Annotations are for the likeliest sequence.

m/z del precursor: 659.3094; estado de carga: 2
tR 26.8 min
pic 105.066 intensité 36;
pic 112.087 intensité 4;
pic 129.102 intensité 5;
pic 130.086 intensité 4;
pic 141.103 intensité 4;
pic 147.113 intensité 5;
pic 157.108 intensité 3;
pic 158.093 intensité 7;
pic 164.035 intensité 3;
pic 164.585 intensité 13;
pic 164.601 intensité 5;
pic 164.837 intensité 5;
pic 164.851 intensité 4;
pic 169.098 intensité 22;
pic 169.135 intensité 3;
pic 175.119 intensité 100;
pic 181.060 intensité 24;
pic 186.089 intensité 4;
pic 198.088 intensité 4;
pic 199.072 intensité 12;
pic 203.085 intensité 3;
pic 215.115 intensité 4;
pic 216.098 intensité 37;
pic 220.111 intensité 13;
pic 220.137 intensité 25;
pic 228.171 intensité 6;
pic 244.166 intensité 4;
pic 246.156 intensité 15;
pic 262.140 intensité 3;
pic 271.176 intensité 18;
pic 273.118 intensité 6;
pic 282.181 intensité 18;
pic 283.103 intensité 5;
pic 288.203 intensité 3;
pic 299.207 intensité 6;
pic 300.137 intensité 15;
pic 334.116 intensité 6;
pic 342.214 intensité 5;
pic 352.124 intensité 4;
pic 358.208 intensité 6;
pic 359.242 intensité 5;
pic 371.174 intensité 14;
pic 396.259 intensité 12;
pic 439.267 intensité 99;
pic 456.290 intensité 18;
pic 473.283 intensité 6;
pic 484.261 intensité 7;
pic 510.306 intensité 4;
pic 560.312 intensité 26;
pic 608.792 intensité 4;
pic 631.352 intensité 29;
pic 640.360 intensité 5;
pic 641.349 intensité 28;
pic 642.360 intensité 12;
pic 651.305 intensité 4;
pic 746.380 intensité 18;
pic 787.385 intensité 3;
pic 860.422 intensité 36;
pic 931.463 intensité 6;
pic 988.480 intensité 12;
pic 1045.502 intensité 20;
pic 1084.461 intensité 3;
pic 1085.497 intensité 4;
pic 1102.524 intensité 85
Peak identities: y1 +R at 175.119 | y2 +A at 246.156 | y3 +L at 359.242 | y4 +N at 473.283 | y5 +S at 560.312 | y6 +A at 631.352 | y7 +N(deam) at 746.380 | y8 +N at 860.422 | y9 +A at 931.463 | y10 +G at 988.480 | y11 +G at 1045.502 | y12 +G at 1102.524 | b2 +SQ at 216.098 | b3 +G at 273.118 | y1-H2O at 157.108 | y1-NH3 at 158.093 | y3-NH3 at 342.214 | y12-NH3 at 1085.497 | b2-H2O at 198.088 | b2-NH3 at 199.072 | internal-QG at 186.089 | immonium R-NH3 at 112.087
Assignment: SQGGGANN(deam)ASNLAR
Estimated probability: 98%
Modifications: deamidation on N8; Monoisotopic mass: 1316.6069 Da; Bonds covered: 12 of 13; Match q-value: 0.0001; Protein match: Mitochondrial-processing peptidase subunit beta (UQCR-C1, Q9VFF0); Residues: 307-320; Organism: Drosophila melanogaster; Neutral mass: 1316.604 Da

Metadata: Source organism: Drosophila melanogaster. Recorded for this sample: material: flight muscle. Digestion: trypsin. For these measurements the instrument was Q Exactive HF and fragmentation was done by HCD.